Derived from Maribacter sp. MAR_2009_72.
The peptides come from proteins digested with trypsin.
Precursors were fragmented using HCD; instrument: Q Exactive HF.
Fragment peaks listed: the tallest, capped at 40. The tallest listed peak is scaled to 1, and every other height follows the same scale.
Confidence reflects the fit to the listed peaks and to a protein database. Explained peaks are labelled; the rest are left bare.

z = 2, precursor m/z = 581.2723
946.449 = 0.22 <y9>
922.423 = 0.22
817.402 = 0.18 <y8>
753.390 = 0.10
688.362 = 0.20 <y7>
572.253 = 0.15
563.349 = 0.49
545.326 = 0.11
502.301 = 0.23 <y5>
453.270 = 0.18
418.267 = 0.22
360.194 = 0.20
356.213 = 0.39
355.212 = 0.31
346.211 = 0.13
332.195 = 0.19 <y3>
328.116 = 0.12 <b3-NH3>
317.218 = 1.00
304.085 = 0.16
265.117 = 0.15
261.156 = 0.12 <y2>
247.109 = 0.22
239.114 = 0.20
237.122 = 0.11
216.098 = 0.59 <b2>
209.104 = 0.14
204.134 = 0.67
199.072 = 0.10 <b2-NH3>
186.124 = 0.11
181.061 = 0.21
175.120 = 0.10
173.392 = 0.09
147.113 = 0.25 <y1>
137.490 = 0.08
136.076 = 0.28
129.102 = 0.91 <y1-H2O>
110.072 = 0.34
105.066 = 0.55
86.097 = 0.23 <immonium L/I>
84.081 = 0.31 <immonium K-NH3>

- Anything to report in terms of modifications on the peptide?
  No, there is none to report.

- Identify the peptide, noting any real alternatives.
  * SQEEADGLANK: 0.99

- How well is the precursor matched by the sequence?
  The expected m/z is 581.2727, making the error -0.8 ppm.